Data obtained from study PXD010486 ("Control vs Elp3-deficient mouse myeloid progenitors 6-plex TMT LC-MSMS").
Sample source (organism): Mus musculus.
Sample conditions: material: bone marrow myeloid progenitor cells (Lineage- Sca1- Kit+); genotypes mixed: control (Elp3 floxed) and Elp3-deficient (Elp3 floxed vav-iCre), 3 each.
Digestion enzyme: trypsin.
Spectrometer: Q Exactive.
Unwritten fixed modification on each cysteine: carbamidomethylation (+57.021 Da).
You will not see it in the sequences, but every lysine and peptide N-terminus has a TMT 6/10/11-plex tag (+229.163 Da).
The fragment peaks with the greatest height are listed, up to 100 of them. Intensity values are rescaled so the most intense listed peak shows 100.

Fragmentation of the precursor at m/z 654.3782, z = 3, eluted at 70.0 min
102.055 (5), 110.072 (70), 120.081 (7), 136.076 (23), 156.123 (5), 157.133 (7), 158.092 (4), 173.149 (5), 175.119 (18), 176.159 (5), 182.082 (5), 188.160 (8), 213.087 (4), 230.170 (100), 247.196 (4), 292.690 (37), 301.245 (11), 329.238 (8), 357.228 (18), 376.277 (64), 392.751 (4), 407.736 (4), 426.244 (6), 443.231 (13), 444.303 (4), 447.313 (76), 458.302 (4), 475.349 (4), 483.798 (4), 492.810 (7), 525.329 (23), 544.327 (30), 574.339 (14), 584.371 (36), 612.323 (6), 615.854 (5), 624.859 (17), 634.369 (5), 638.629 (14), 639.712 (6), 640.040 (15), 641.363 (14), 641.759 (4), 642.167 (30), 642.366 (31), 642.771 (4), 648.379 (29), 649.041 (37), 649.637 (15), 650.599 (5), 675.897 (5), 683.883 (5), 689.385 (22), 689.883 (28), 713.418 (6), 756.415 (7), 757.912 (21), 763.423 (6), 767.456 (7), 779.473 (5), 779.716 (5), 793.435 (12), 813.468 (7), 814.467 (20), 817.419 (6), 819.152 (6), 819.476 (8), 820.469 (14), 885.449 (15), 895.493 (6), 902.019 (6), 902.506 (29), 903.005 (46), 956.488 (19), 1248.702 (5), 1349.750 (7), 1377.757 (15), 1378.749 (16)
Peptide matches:
* VIRDAVTYTEHAK (confidence 99%)
Modified residues: only the fixed ones | Share of listed intensity explained: 56% | Bond coverage: 9 of 12 | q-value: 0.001
Fragment matches: 376.28 is y1 | 447.31 is y2 | 584.37 is y3 | 292.69 is y3 2+ | 713.42 is y4 | 814.47 is y5 | 407.74 is y5 2+ | 329.24 is b1 | 357.23 is b4 2+ | 392.75 is b5 2+ | 492.81 is b7 2+ | 574.34 is b8 2+ | 1248.70 is b9 | 624.86 is b9 2+ | 1377.76 is b10 | 689.39 is b10 2+ | 757.91 is b11 2+ | 793.44 is b12 2+ | 767.46 is b5-NH3 | 483.80 is b7-H2O 2+ | 615.85 is b9-H2O 2+ | 301.25 is a1 | 648.38 is p-H2O 3+ | 102.06 is immonium E | 110.07 is immonium H | 136.08 is immonium Y | 230.17 is cleaved tag | 689.88 is b10 2+ isotope | 1378.75 is b10 isotope